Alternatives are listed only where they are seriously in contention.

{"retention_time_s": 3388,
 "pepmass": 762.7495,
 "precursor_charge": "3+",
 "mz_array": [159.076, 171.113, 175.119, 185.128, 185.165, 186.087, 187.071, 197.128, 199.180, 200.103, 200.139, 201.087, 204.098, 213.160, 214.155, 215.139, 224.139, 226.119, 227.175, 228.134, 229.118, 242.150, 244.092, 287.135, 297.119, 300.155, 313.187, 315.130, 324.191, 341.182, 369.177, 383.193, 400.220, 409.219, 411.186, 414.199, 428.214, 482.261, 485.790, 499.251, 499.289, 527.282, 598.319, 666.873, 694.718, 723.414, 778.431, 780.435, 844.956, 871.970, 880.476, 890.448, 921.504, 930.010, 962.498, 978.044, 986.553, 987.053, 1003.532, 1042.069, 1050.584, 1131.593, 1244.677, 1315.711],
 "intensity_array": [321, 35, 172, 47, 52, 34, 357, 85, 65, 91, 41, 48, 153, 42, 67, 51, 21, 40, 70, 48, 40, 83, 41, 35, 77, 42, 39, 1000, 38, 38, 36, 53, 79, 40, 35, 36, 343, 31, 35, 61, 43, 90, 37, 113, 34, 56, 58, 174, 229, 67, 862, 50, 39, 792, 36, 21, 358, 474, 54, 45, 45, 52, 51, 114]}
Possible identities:
- DAQLVAENIALQLENRVSFR 0.99
Modifications: none
Formula: C99H164N30O32
Calculated mass: 2285.2128 Da
Error: +6.1 ppm
Intensity explained: 88%
Bond coverage: 11 of 19
From protein: Small ribosomal subunit protein uS3 (rpsC, C7GCZ9)
Location: 111-130
Neutral mass: 2285.227 Da
Order not shown by the fragments: D1-A2, A10-E14, N15-V17, S18-F19
Interpreted peaks: 175.119: y1+ +R, 409.219: y3+ +SF, 778.431: y6+ +NRV, 666.873: y11++, 723.414: y12++ +I, 780.435: y13++ +N, 844.956: y14++ +E, 880.476: y15++ +A, 930.010: y16++ +V, 986.553: y17++ +L, 1050.584: y18++ +Q, 187.071: b2+ +DA, 315.130: b3+ +Q, 428.214: b4+ +L, 527.282: b5+ +V, 598.319: b6+ +A, 890.448: y7-NH3+, 1003.532: y8-NH3+, 1131.593: y9-NH3+, 1244.677: y10-NH3+, 1315.711: y11-NH3+, 871.970: y15-NH3++, 921.504: y16-NH3++, 978.044: y17-NH3++, 1042.069: y18-NH3++, 297.119: b3-H2O+, 411.186: b4-NH3+, 159.076: a2+, 287.135: a3+, 400.220: a4+, 499.289: a5+, 171.113: int(VA), 185.128: int(IA), 185.165: int(LV-CO), 200.103: int(AQ), 200.139: int(NI-CO), 201.087: int(AE), 213.160: int(LV), 214.155: int(QL-CO), 228.134: int(NI), 242.150: int(QL), 244.092: int(EN), 300.155: int(VAE), 313.187: int(AQL), 414.199: int(VAEN), 987.053: y17++ isotope

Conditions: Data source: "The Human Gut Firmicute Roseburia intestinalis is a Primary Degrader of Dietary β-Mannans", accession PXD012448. The material is from Roseburia intestinalis L1-82. Experimental condition: strain: L1-82; genome: PRJNA30005; medium: YCFA with 0.5% acetylated galactoglucomannan; time: mid-exponential phase. enzyme=trypsin. Fragmentation was carried out by HCD, with Q Exactive as the instrument.